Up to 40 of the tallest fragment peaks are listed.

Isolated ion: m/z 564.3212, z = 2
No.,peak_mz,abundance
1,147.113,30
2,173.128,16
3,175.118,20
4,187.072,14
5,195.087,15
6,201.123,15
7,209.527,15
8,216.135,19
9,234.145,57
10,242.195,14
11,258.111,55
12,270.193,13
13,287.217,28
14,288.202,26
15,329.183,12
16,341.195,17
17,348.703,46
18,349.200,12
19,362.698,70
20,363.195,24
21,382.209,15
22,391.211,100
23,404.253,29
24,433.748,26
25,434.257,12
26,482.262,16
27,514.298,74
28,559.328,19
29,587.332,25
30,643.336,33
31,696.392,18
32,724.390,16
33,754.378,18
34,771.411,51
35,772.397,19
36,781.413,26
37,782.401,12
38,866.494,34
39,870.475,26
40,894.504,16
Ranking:
1. RLW[Dioxidation]VHGLSK	highly likely
Molecular formula: C51H82N16O13 | Precursor error: +2.8 ppm | Share of listed intensity explained: 46% | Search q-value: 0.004 | Residues whose order the peaks leave open: R1-L2, W3-V4
Peak labels: 147.113 = y1; 234.145 = y2; 404.253 = y4; 270.193 = b2; 587.332 = b4; 724.390 = b5; 362.698 = b5(2+); 781.413 = b6; 391.211 = b6(2+); 894.504 = b7; 216.135 = y2-H2O; 382.209 = b6-H2O(2+); 482.262 = b8-H2O(2+); 242.195 = a2; 696.392 = a5; 173.128 = internal LS-CO; 195.087 = internal HG; 201.123 = internal LS

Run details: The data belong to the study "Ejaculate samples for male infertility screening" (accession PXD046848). Organism(s): Homo sapiens. Conditions of this sample: material: whole ejaculate; clinical group: healthy normozoospermic fertile. Enzyme: trypsin. Instrument: Q Exactive HF.